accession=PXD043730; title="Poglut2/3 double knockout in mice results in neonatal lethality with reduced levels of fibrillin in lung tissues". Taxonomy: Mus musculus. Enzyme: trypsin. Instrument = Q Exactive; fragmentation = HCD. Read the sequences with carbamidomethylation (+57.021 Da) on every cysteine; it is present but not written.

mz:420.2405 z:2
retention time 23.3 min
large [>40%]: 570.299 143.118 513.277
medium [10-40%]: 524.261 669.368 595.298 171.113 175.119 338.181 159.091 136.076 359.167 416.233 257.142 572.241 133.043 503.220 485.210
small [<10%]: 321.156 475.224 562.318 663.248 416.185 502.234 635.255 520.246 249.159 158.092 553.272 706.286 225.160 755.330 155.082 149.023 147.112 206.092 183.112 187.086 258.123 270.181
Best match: GLVGPPGSR
How sure: 99%
Chemical formula: C36H62N12O11
Calculated monoisotopic mass: 838.4661 Da
Precursor error: +0.4 ppm
Explained intensity: 48%
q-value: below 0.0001
Measured neutral mass: 838.466 Da
Fragment ions: 570.299 = y6 | 143.118 = a2 | 513.277 = y5 | 669.368 = y7 | 171.113 = b2 | 175.119 = y1 | 257.142 = y5^2 | 158.092 = y1-17 | 553.272 = y6-17 | 155.082 = int GP | 270.181 = b3
Further peaks fit a co-eluting peptide: RSDGSCAWYR, charge 3, m/z 419.85; its peaks: 338.181 = y2 | 359.167 = b3 | 416.185 = b4 | 503.220 = b5 | 524.261 = y3 | 595.298 = y4 | 663.248 = b6 | 755.330 = y5